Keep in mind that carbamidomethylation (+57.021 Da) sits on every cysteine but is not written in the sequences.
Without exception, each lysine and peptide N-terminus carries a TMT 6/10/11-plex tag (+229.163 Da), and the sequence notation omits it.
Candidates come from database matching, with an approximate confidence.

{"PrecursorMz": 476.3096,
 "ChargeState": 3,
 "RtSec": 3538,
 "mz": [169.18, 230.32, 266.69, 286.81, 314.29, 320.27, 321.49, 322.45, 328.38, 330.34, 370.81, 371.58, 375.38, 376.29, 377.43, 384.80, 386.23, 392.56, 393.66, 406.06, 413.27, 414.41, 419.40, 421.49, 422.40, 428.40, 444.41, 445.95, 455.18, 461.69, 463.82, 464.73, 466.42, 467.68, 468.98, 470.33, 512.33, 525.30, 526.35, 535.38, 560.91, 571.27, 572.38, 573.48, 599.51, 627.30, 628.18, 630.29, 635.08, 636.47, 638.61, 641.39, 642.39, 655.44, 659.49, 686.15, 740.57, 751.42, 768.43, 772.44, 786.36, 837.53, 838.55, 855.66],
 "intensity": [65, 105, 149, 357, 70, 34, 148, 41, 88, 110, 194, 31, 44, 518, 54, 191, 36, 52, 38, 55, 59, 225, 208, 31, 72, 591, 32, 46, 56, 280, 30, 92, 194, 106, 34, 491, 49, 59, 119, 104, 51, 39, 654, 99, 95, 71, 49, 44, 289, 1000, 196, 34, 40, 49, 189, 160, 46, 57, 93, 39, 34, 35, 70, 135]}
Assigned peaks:
y1 +K	376.29
y3 +PV	572.38
y3^2+	286.81
y4 +S	659.49
y4^2+	330.34
y5 +L	772.44
y6^2+ +A	422.40
b1 +R	386.23
b4 +PTA	655.44
b4^2+	328.38
b5 +L	768.43
b5^2+	384.80
b6 +S	855.66
b6^2+	428.40
b8^2+ +PV	526.35
y4-H2O^2+	321.49
b2-NH3	466.42
b6-H2O^2+	419.40
precursor-H2O^3+	470.33
y1 isotope	377.43
y3 isotope	573.48
ID: RPTALSPVK
Estimated confidence: very strong, 99%
Molecular formula: C59[13C]8H117N15[15N]2O16
Calculated monoisotopic mass: 1425.9073 Da
Bond coverage: 6 of 8
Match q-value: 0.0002
Protein match: DNA-directed RNA polymerase subunit (PAPYR_1390, A0ABQ8USU9)
Organism: Paratrimastix pyriformis

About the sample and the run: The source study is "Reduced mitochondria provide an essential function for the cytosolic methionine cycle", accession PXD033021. Sample: Paratrimastix pyriformis. Sample details: material: cells; tmt channels: differential centrifugation subcellular fractions (LOPIT). Proteins were proteolysed with trypsin. Spectra were recorded on Orbitrap Fusion using CID fragmentation. Fragment masses are of low resolution, good to about 0.5 m/z.